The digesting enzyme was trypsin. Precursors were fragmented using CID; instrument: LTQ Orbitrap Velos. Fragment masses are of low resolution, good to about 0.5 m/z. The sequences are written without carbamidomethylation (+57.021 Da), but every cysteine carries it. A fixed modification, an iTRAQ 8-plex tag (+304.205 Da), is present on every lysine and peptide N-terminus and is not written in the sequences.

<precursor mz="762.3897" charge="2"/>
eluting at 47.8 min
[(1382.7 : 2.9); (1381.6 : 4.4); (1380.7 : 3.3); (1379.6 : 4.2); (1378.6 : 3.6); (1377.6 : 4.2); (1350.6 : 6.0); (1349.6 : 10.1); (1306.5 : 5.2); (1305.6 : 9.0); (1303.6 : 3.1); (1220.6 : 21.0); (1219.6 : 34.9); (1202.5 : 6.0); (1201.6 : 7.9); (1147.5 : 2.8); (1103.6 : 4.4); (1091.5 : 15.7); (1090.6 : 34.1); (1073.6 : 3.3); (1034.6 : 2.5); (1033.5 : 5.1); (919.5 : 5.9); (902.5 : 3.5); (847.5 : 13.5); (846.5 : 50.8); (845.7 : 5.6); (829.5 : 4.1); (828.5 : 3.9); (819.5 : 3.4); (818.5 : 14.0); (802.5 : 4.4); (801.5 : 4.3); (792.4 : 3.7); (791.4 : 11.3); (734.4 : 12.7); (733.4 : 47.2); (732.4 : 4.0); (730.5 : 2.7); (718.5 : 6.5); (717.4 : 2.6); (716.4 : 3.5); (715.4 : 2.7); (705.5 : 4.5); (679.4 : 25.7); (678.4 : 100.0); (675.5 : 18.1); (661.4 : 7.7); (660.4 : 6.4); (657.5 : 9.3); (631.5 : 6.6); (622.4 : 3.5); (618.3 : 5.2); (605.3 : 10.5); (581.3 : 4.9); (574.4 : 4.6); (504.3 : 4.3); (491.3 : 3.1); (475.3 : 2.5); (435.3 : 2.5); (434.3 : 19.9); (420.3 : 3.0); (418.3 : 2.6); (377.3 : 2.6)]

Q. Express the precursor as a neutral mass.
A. Computed: 1522.765 Da. Method: (m/z − 1.00728) × 2.

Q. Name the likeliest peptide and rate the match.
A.
1. EGNQIPGFSDR | 0.99

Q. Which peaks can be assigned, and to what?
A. 377.3 = y(3), 434.3 = b(1), 435.3 = b(1) iso1, 491.3 = b(2), 581.3 = y(5), 605.3 = b(3), 660.4 = y(6)-H2O, 661.4 = y(6)-NH3, 678.4 = y(6), 679.4 = y(6) iso1, 705.5 = a(4), 715.4 = b(4)-H2O, 716.4 = b(4)-NH3, 733.4 = b(4), 734.4 = b(4) iso1, 791.4 = y(7), 792.4 = y(7) iso1, 818.5 = a(5), 828.5 = b(5)-H2O, 829.5 = b(5)-NH3, 846.5 = b(5), 847.5 = b(5) iso1, 902.5 = y(8)-NH3, 919.5 = y(8), 1033.5 = y(9), 1034.6 = y(9) iso1, 1073.6 = y(10)-NH3, 1090.6 = y(10), 1091.5 = y(10) iso1, 1147.5 = b(8), 1349.6 = b(10), 1350.6 = b(10) iso1

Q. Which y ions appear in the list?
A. y3, y5, y6, y7, y8, y9 and y10.

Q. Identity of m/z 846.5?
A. The ion at m/z 846.5 is b(5), corresponding to the first 5 residues (EGNQI), charge 1+.